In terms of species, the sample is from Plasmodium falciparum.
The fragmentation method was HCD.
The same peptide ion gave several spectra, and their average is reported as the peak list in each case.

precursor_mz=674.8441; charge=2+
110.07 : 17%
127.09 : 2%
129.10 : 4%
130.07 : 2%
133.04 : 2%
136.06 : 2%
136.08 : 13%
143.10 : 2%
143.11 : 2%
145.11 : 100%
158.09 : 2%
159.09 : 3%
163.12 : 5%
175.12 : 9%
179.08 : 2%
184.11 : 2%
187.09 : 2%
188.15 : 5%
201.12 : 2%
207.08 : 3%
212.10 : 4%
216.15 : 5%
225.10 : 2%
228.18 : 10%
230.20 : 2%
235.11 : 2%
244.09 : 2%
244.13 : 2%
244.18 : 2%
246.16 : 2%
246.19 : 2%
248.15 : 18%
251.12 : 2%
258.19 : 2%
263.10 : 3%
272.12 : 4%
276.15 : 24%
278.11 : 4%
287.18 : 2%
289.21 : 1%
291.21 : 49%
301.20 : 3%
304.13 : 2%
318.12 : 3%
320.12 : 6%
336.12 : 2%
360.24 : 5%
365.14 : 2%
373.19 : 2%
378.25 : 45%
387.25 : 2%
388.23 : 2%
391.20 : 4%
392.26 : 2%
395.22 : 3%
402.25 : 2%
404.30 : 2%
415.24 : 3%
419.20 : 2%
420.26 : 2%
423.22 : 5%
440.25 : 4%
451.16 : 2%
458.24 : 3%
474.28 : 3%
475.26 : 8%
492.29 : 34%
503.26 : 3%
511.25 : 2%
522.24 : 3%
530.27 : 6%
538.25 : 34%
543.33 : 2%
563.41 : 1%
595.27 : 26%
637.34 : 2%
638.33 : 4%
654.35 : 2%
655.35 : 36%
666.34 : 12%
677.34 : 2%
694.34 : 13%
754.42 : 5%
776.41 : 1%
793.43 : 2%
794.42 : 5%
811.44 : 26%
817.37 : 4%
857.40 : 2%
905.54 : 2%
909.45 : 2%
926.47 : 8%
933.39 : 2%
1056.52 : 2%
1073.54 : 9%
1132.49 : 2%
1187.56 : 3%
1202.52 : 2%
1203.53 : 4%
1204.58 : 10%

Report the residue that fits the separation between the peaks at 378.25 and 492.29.
The separation is 114.04, consistent with asparagine (N) at residue mass 114.04.

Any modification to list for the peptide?
Yes, specifically an iTRAQ 4-plex tag on the N-terminus and an iTRAQ 4-plex tag on K9.

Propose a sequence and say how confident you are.
  [iTRAQ4plex]-MFDGVYNSK[iTRAQ4plex]	99%

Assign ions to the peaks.
* 136.08 = imm(Y)
* 145.11 = intact tag
* 235.11 = internal FD-CO
* 248.15 = a1
* 263.10 = internal FD
* 272.12 = internal DGV
* 276.15 = b1
* 278.11 = internal YN
* 291.21 = y1
* 320.12 = internal FDG
* 360.24 = y2-H2O
* 365.14 = internal YNS
* 378.25 = y2
* 395.22 = a2
* 419.20 = internal FDGV
* 423.22 = b2
* 474.28 = y3-H2O
* 475.26 = y3-NH3
* 492.29 = y3
* 538.25 = b3
* 595.27 = b4
* 637.34 = y4-H2O
* 638.33 = y4-NH3
* 655.35 = y4
* 666.34 = a5
* 694.34 = b5
* 754.42 = y5
* 793.43 = y6-H2O
* 794.42 = y6-NH3
* 811.44 = y6
* 857.40 = b6
* 909.45 = y7-NH3
* 926.47 = y7
* 1056.52 = y8-NH3
* 1073.54 = y8

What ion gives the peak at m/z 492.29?
The peak at m/z 492.29 is y3: the last 3 residues (NSK), charge 1+.

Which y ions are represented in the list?
y1, y2, y3, y4, y5, y6, y7 and y8.

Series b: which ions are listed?
b1, b2, b3, b4, b5 and b6.